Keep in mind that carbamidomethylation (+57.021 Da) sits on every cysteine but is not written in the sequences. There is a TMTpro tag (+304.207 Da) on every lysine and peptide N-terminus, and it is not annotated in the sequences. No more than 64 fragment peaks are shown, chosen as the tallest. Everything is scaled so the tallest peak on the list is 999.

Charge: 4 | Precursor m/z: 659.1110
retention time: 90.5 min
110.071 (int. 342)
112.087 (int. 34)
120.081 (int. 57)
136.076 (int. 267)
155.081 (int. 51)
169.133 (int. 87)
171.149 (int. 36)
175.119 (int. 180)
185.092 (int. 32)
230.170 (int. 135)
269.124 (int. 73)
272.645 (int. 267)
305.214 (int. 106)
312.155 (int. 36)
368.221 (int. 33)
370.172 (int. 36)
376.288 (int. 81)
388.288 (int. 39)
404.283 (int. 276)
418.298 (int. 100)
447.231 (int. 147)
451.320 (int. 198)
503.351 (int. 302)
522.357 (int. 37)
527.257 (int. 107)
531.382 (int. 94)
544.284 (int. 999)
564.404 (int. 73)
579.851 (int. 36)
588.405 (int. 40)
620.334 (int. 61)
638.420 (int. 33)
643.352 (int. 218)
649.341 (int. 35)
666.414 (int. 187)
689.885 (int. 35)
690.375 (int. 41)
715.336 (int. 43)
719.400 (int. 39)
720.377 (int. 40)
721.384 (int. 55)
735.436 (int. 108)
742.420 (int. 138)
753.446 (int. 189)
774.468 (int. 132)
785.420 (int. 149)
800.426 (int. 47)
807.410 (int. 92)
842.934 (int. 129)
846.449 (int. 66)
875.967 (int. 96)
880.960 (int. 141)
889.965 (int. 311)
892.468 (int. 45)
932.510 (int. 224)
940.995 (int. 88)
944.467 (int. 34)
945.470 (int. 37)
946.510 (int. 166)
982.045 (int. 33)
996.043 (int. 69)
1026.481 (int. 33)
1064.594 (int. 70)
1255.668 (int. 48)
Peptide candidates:
1) VVYSPVDGTRPSESIVVPGNTR: almost certain
PTMs: only the fixed ones | Elemental formula: C109[13C]7H190N30[15N]2O37 | Precursor mass error: +0.1 ppm | Share of listed intensity explained: 69% | Protein: Collagen alpha-1(XII) chain (COL12A1, Q99715) | Protein's organism: Homo sapiens
Assigned peaks: 175.119: y1 +R | 447.231: y4 +GNT | 544.284: y5 +P | 272.645: y5++ | 643.352: y6 +V | 742.420: y7 +V | 1255.668: y12 | 785.420: y15++ +GTR | 842.934: y16++ +D | 892.468: y17++ +V | 940.995: y18++ +P | 404.283: b1 +V | 503.351: b2 +V | 666.414: b3 +Y | 753.446: b4 +S | 1064.594: b7 +PVD | 689.885: b10++ +GTR | 846.449: b13++ +PSE | 889.965: b14++ +S | 946.510: b15++ +I | 996.043: b16++ +V | 527.257: y5-NH3 | 735.436: b4-H2O | 880.960: b14-H2O++ | 376.288: a1 | 638.420: a3 | 155.081: int. PG | 185.092: int. SP | 269.124: int. PGN | 312.155: int. PVD | 370.172: int. PGNT | 112.087: imm R-NH3 | 136.076: imm Y | 305.214: intact tag
Further peaks fit a co-eluting peptide: ILAGDVETHAEM[+15.9949]VHSAFQAQR (4+), giving 531.382: b2 | 649.341: y5 | 720.377: y6 | 774.468: b5 | 807.410: y7 | 944.467: y8

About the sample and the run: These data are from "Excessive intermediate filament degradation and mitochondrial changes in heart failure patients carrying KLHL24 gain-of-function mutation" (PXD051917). Material from Homo sapiens was analysed. Protease: trypsin. Spectra were acquired by HCD fragmentation; the instrument was Orbitrap Exploris 480.